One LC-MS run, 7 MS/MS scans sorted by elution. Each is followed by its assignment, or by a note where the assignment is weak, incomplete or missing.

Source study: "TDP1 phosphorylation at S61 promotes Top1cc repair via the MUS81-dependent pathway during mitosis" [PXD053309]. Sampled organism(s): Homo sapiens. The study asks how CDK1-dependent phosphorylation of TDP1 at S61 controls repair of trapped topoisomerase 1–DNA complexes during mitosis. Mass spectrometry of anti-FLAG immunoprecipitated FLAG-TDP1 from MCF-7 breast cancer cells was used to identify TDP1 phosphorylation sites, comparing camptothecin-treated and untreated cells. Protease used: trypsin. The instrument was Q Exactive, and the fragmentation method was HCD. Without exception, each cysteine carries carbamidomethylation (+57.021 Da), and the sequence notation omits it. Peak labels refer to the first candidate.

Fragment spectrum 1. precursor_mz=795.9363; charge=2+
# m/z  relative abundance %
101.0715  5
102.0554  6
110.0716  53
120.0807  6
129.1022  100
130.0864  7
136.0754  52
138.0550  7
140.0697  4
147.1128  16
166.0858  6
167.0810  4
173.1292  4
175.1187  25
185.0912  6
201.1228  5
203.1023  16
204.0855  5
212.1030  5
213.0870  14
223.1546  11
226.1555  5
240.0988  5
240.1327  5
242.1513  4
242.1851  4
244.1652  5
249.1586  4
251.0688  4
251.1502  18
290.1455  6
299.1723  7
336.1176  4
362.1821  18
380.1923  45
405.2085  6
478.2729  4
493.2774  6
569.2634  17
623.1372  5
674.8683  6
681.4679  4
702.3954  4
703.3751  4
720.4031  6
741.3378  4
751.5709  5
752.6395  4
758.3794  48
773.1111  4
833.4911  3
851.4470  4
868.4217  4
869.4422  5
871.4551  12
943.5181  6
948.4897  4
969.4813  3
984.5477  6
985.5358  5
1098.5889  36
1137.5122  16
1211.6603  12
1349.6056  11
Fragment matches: y1 +R = 175.12 | y2 +D = 290.15 | y6 = 758.38 | y7 +I = 871.46 | y8 +L = 984.55 | y9 +N = 1098.59 | y10 +I = 1211.66 | y11 2+ +H = 674.87 | b3 +ELH = 380.19 | b4 +I = 493.28 | b6 +NL = 720.40 | b7 +I = 833.49 | b3-H2O = 362.18 | b6-H2O = 702.40 | b6-NH3 = 703.38 | a1 = 102.06 | int PN = 212.10 | int LH-CO = 223.15 | int LH = 251.15 | int LHIN = 478.27 | immonium H = 110.07
Possible identities: {"ELHINLIPNKQ(deam)DR": "70%", "ELHINLIPN(deam)KQDR": "25%"}
Too few site-determining ions to place the modification firmly.
From protein: Heat shock protein HSP 90-alpha (HSP90AA1, P07900) | Protein positions: 75-87 | Organism: Homo sapiens

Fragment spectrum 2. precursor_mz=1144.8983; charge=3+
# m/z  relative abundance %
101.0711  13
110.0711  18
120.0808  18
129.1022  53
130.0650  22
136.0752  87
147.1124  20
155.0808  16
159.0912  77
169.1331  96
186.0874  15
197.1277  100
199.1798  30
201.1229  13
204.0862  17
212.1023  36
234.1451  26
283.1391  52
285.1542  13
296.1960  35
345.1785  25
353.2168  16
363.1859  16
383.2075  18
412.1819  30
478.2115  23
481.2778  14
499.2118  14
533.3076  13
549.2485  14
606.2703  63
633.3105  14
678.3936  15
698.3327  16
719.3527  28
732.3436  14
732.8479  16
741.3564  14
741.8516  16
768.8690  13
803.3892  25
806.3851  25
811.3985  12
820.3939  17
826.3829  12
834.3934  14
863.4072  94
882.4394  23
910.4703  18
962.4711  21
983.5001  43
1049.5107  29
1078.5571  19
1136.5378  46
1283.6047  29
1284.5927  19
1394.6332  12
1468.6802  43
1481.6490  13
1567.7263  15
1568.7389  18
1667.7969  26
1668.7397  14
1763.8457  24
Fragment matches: y1 +K = 147.11 | y2 +S = 234.15 | y3 +E = 363.19 | y4 +D = 478.21 | y5 +A = 549.25 | y6 +G = 606.27 | y7 +L = 719.35 | y8 +S = 806.39 | y9 +G = 863.41 | y10 +V = 962.47 | y11 +S = 1049.51 | y12 +S = 1136.54 | y13 +F = 1283.60 | y15 +GQ = 1468.68 | y18 2+ +PVV = 882.44 | b6 = 678.39 | b9 +SSM = 983.50 | b12 2+ +PNA = 633.31 | b14 2+ +ES = 741.36 | b15 2+ +W = 834.39 | y1-H2O = 129.10 | y3-H2O = 345.18 | y14-NH3 = 1394.63 | b3-H2O 2+ = 169.13 | b14-H2O 2+ = 732.34 | b14-NH3 2+ = 732.85 | a2 = 199.18 | int NA = 186.09 | int PV = 197.13 | int SL = 201.12 | int PN = 212.10 | int PNA = 283.14 | int VGQ = 285.15 | int PVV = 296.20 | int PVVG = 353.22 | int WPV = 383.21 | int PNAE = 412.18 | int PVVGQ = 481.28 | int PNAES = 499.21 | immonium Q = 101.07 | immonium H = 110.07 | immonium F = 120.08 | immonium W = 159.09 | b14 2+ isotope = 741.85
Possible identities: {"LLKDHASSMPNAESWPVVGQFSSVGSLGADESK at M+2": "99%"}
Modified residues: none | Molecular formula: C149H232N40O51S | Backbone bonds with an ion: 19 of 32 | From protein: Tyrosyl-DNA phosphodiesterase 1 (TDP1, Q9NUW8) | Protein positions: 378-410 | Organism: Homo sapiens

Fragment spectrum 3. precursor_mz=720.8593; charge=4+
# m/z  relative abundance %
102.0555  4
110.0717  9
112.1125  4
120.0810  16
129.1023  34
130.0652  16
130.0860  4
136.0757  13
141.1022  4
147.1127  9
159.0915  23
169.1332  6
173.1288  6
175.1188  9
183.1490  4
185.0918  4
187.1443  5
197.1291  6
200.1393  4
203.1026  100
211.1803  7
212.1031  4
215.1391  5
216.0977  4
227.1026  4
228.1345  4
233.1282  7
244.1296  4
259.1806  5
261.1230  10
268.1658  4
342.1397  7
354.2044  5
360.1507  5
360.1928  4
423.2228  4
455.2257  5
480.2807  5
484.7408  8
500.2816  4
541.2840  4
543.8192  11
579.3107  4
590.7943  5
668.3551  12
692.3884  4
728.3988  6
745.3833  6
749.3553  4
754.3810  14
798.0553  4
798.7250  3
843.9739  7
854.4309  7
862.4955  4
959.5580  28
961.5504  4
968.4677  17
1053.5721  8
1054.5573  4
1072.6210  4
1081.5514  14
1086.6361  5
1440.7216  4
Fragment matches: y2 +PS = 203.10 | b5 = 668.36 | b6 +W = 854.43 | b7 +N = 968.47 | b7 2+ = 484.74 | b8 +I = 1081.55 | b8 2+ = 541.28 | b11 +PYV = 1440.72 | b19 3+ = 754.38 | b20 3+ +M = 798.06 | y2-H2O = 185.09 | int VP-CO = 169.13 | int VP = 197.13 | int KA = 200.14 | int NI = 228.13 | int PY-CO = 233.13 | int PY = 261.12 | int PYV = 360.19 | immonium H = 110.07 | immonium Y = 136.08 | immonium W = 159.09
Possible identities: {"DRPWIWNIPYVKAPDTHGNMWVPS at M+1": "85%"}
Modified residues: none | Molecular formula: C135H191N35O34S | Backbone bonds with an ion: 8 of 23 | From protein: Tyrosyl-DNA phosphodiesterase 1 (TDP1, Q9NUW8) | Protein positions: 585-608 | Organism: Homo sapiens

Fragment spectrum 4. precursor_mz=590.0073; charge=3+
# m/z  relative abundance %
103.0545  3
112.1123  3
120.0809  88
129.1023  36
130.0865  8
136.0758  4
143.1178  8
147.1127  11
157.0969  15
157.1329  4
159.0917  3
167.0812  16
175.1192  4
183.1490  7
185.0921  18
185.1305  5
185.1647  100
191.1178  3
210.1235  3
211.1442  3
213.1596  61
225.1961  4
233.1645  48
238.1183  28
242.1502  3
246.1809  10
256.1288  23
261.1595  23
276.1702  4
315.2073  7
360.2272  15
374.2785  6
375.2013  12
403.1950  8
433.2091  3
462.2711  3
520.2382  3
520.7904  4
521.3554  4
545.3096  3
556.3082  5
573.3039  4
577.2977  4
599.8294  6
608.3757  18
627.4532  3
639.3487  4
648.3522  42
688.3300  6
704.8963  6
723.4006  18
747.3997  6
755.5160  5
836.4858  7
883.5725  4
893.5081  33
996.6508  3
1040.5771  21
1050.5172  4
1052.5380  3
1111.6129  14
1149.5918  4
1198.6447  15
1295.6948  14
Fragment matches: y1 +K = 147.11 | y2 +V = 246.18 | y3 +K = 374.28 | y5 +SF = 608.38 | y6 +D = 723.40 | y7 +L = 836.49 | y8 +G = 893.51 | y9 +F = 1040.58 | y9 2+ = 520.79 | y10 +A = 1111.61 | y10 2+ = 556.31 | y11 +S = 1198.64 | y11 2+ = 599.83 | y12 +P = 1295.69 | y12 2+ = 648.35 | y13 2+ +L = 704.90 | b2 +VL = 213.16 | b3 +F = 360.23 | y1-H2O = 129.10 | y1-NH3 = 130.09 | y12-H2O 2+ = 639.35 | a2 = 185.16 | int PS-CO = 157.10 | int PS-H2O = 167.08 | int LP-CO = 183.15 | int PS = 185.09 | int LP = 211.14 | int LF-CO = 233.16 | int PSA-H2O = 238.12 | int PSA = 256.13 | int LF = 261.16 | int FK = 276.17 | int PSAF = 403.20 | int FGLD = 433.21 | int SFKV = 462.27 | int PSAFGL = 573.30 | immonium F = 120.08
Possible identities: {"VLFLPSAFGLDSFKVK": "99%"}
Modified residues: none | Molecular formula: C87H134N18O21 | Backbone bonds with an ion: 13 of 15 | From protein: Tyrosyl-DNA phosphodiesterase 1 (TDP1, Q9NUW8) | Protein positions: 541-556 | Organism: Homo sapiens

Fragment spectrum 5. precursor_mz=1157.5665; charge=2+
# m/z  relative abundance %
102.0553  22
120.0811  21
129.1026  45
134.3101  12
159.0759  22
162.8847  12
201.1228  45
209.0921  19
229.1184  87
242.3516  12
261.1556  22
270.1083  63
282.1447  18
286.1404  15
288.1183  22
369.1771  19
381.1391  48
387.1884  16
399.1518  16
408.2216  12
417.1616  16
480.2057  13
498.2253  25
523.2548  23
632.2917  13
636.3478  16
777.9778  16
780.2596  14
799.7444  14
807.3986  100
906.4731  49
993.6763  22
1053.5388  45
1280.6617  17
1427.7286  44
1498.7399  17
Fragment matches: y2 +NK = 261.16 | y3 +F = 408.22 | y4 +N(deam) = 523.25 | y7 +GNL = 807.40 | y8 +V = 906.47 | y9 +F = 1053.54 | y11 +NL = 1280.66 | y12 +F = 1427.73 | b2 +VE = 229.12 | b3 +G = 286.14 | b4 +T = 387.19 | y1-H2O = 129.10 | b4-H2O = 369.18 | b5-H2O = 498.23 | a2 = 201.12 | int GT = 159.08 | int EGT-H2O = 270.11 | int EGT = 288.12 | int EGTE = 417.16 | immonium E = 102.06 | immonium F = 120.08
Possible identities: {"VEGTEPTTAFNLFVGNLN(deam)FNK at M+1": "65%"}

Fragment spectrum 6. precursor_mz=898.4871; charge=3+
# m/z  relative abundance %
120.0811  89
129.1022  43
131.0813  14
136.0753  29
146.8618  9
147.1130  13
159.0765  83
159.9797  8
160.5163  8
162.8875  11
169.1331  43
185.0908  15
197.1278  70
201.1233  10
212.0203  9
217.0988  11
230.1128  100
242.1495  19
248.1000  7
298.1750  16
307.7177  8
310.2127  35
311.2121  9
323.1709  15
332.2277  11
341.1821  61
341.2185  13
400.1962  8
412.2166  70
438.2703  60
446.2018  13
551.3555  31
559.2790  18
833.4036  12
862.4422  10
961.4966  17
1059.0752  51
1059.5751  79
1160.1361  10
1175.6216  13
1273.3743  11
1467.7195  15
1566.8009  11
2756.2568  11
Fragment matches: y1 +K = 147.11 | y3 +GK = 332.23 | y7 = 833.40 | y8 +K = 961.50 | y10 +TL = 1175.62 | y12 +YE = 1467.72 | y13 +V = 1566.80 | y18 2+ = 1059.08 | b2 +TG = 159.08 | b3 +A = 230.11 | y1-H2O = 129.10 | b5-H2O = 446.20 | b6-H2O = 559.28 | a2 = 131.08 | int PV-CO = 169.13 | int PV = 197.13 | int SI = 201.12 | int IQ = 242.15 | int SIP = 298.18 | int IPV = 310.21 | int VIQ = 341.22 | int PVIQ = 438.27 | int PVIQI = 551.36 | immonium F = 120.08 | immonium Y = 136.08 | y18 2+ isotope = 1059.58
Possible identities: {"TGAFSIPVIQIVYETLKDQQ(deam)EGKK": "45%", "TGAFSIPVIQIVYETLKDQ(deam)QEGKK": "45%"}
Too few site-determining ions to place the modification firmly.
From protein: ATP-dependent RNA helicase DDX1 (DDX1, Q92499) | Protein positions: 53-76 | Organism: Homo sapiens

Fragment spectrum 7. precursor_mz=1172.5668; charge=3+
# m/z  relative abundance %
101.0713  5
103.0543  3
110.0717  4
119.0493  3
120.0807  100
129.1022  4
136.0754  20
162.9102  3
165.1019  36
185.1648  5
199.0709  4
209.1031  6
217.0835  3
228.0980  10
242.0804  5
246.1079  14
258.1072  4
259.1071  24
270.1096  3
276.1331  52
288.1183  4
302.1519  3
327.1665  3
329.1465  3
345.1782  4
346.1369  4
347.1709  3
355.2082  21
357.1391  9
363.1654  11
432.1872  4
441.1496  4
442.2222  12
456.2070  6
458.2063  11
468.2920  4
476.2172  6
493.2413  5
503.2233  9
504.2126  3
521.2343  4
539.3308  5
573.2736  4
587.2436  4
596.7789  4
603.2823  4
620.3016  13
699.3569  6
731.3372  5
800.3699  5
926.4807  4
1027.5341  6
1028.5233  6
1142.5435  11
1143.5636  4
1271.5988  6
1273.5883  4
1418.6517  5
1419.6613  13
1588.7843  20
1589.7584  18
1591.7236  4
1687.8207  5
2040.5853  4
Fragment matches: y3 +HAK = 355.21 | y4 +I = 468.29 | y5 +A = 539.33 | y6 +C = 699.36 | y8 +NL = 926.48 | y9 +T = 1027.53 | y10 +D = 1142.54 | y11 +E = 1271.60 | y12 +F = 1418.65 | y14 +GL = 1588.78 | y15 +V = 1687.82 | b2 +FQ = 276.13 | b3 +S = 363.17 | b5 +SA = 521.23 | b6 +V = 620.30 | y1-H2O = 129.10 | b2-NH3 = 259.11 | b3-NH3 = 346.14 | b4-H2O = 432.19 | b5-H2O = 503.22 | b5-NH3 = 504.21 | b6-NH3 = 603.28 | a5 = 493.24 | int HA = 209.10 | int SSA-H2O = 228.10 | int SSA = 246.11 | int EAS-H2O = 270.11 | int EAS = 288.12 | int AVM = 302.15 | int SSAV = 345.18 | immonium Q = 101.07 | immonium H = 110.07 | immonium F = 120.08 | immonium Y = 136.08 | y12 isotope = 1419.66
Possible identities: {"FQSSAVMALQ(deam)EASEAYLVGLFEDTNLCAIHAK at M+1": "90%"}
Modified residues: deamidation on Q10 | Molecular formula: C155H240N38O51S2 | Backbone bonds with an ion: 15 of 31 | From protein: Histone H3.2 (H3C15, Q71DI3) | Protein positions: 85-116 | Organism: Homo sapiens